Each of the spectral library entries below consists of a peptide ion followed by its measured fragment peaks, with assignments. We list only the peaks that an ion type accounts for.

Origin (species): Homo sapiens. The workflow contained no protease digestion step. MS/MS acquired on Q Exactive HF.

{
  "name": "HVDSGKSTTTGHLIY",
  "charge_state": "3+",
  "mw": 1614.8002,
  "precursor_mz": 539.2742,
  "mz": [110.072, 136.076, 182.082, 209.140, 237.135, 295.166, 352.163, 496.217, 536.259, 624.313, 693.333, 711.343, 812.392, 905.475, 992.508, 1071.508, 1180.574, 1190.558, 1208.569, 1293.659, 1303.644, 1321.654, 1406.742, 1434.737, 1615.812],
  "intensity": [69, 23, 35, 59, 79, 55, 17, 21, 31, 18, 22, 20, 16, 19, 28, 22, 230, 76, 999, 180, 41, 627, 111, 60, 126],
  "ion": ["Imm-H", "Imm-Y", "y1", "a2", "b2", "y2", "b3", "b5", "b11²⁺", "b6", "b7-H2O", "b7", "b8", "y8", "y9", "b11", "a12", "b12-H2O", "b12", "a13", "b13-H2O", "b13", "a14", "b14", "precursor"]
}
Estimated confidence: 99%

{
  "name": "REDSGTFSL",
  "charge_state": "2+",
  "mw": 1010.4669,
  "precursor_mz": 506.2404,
  "mz": [120.081, 132.102, 201.124, 219.134, 497.238, 545.232, 618.287, 628.270, 646.281, 765.355, 775.340, 793.351, 852.386, 862.371, 880.382],
  "intensity": [999, 269, 62, 491, 47, 70, 101, 322, 813, 476, 58, 951, 149, 254, 468],
  "ion": ["Imm-F", "y1", "y2-H2O", "y2", "precursor-H2O²⁺", "b5", "a6", "b6-H2O", "b6", "a7", "b7-H2O", "b7", "a8", "b8-H2O", "b8"]
}
Estimated confidence: 98%

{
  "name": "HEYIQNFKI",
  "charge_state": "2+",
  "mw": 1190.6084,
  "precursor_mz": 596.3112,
  "mz": [102.055, 110.072, 120.081, 132.102, 136.076, 239.114, 249.099, 260.197, 267.110, 276.171, 393.184, 407.266, 412.163, 430.173, 521.309, 543.258, 632.341, 649.369, 671.317, 762.453, 768.334, 785.360, 904.434, 915.403, 925.517, 932.428, 1036.551, 1043.496, 1054.559, 1060.525, 1191.619],
  "intensity": [17, 115, 115, 16, 70, 52, 29, 109, 149, 38, 19, 25, 23, 62, 20, 104, 20, 24, 146, 34, 14, 244, 99, 59, 214, 336, 14, 61, 200, 14, 999],
  "ion": ["Imm-E", "Imm-H", "Imm-F", "y1", "Imm-Y", "a2", "b2-H2O", "y2", "b2", "internal FK", "b6²⁺", "y3", "b3-H2O", "b3", "y4", "b4", "y5-NH3", "y5", "b5", "y6", "b6-NH3", "b6", "a7", "b7-NH3", "y7", "b7", "y8-H2O", "b8-NH3", "y8", "b8", "precursor"]
}
Estimated confidence: 99%

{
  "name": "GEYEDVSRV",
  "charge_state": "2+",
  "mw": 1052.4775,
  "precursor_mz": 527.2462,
  "mz": [136.076, 159.077, 187.072, 265.119, 274.188, 293.114, 332.125, 350.136, 361.221, 408.142, 451.184, 460.289, 461.168, 479.179, 575.317, 576.196, 594.206, 686.349, 704.360, 849.413, 867.423, 936.409],
  "intensity": [364, 150, 174, 121, 28, 145, 12, 69, 157, 54, 13, 170, 10, 20, 746, 17, 11, 65, 653, 49, 999, 36],
  "ion": ["Imm-Y", "a2", "b2", "internal EY-CO", "y2", "internal EY", "b3-H2O", "b3", "y3", "internal YED", "a4", "y4", "b4-H2O", "b4", "y5", "b5-H2O", "b5", "y6-H2O", "y6", "y7-H2O", "y7", "b8"]
}
Estimated confidence: 99%